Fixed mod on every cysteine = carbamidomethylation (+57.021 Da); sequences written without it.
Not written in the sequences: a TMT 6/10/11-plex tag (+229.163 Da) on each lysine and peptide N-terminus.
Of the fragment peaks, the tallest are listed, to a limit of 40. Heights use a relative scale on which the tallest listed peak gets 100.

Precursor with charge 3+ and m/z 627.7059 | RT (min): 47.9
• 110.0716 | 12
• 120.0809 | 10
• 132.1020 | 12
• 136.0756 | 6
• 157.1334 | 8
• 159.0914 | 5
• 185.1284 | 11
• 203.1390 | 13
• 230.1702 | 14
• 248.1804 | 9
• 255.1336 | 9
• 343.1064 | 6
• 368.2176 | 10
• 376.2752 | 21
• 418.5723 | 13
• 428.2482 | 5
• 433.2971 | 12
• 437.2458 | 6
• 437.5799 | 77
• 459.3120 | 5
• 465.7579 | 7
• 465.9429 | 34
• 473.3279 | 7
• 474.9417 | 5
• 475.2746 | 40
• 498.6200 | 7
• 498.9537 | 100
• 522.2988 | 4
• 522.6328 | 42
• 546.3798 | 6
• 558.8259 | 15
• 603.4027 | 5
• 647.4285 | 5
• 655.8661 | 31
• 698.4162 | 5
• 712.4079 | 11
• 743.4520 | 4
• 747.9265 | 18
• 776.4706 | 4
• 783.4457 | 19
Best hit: KVEWDHGIAALAL
Confidence: 99%
Monoisotopic mass: 1880.0926 Da
Mass error: +1.8 ppm
Share of listed intensity explained: 26%
Backbone bonds with an ion: 7 of 12
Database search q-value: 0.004
Species: Oceanidesulfovibrio marinus
Specificity: one end was not made by the enzyme
Residues whose order the peaks leave open: K1-D5, H6-G7
Explained peaks: 110.07 (immonium H); 132.10 (y1); 159.09 (immonium W); 185.13 (y2-18); 203.14 (y2); 230.17 (cleaved tag); 558.83 (b5^2); 655.87 (b7^2); 712.41 (b8^2); 747.93 (b9^2); 783.45 (b10^2)

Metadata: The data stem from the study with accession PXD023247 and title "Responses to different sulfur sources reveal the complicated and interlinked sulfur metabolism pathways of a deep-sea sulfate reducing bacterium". The sample comes from Oceanidesulfovibrio marinus. Sample details: run type: fraction series; strain: CS1; material: cells. Digest: trypsin. Mass spectrometer Q Exactive Plus, fragmentation HCD.